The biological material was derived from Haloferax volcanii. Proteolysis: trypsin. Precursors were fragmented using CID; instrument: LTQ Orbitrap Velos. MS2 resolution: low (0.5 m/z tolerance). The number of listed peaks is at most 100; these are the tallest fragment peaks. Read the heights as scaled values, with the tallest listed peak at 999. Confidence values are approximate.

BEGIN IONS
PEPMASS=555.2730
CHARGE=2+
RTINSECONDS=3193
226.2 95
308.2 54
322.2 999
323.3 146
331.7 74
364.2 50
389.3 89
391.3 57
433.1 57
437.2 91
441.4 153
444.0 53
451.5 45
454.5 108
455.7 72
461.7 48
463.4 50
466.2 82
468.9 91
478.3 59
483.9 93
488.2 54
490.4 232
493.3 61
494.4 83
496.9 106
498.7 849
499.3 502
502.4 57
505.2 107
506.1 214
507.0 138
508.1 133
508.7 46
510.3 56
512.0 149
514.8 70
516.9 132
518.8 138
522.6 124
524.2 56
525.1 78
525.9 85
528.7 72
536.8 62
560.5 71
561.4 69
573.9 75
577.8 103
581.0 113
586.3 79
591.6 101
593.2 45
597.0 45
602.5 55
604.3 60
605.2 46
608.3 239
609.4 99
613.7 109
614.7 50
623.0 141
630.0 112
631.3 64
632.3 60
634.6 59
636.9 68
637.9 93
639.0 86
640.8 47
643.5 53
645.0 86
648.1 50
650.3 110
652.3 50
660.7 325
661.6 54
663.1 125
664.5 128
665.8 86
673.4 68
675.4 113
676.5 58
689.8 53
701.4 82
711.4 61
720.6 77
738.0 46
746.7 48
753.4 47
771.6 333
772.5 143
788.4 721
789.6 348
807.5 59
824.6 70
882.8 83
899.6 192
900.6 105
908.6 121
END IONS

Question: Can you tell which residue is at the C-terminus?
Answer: The residue is arginine (R).

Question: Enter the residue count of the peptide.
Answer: 9 residues long.

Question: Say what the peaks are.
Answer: 322.2 is y2 +FR | 437.2 is y3 +D | 494.4 is y4 +G | 608.3 is y5 +N | 771.6 is y6 +Y | 899.6 is y7 +Q | 498.7 is y8^2 +P | 502.4 is b4 | 673.4 is b6 +NG | 788.4 is b7 +D | 753.4 is y6-H2O | 609.4 is y5+i | 772.5 is y6+i | 789.6 is b7+i | 900.6 is y7+i

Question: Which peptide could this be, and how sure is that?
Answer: LPQYNGDFR
Confidence: 0.99
Lower-ranked matches: none

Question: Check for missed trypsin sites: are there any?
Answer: It has none.

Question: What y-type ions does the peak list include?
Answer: y2, y3, y4, y5, y6, y7 and y8.

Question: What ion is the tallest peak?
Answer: That peak, m/z 322.2, is y2: the last 2 residues (FR), charge 1+.

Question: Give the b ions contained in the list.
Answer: b4, b6 and b7.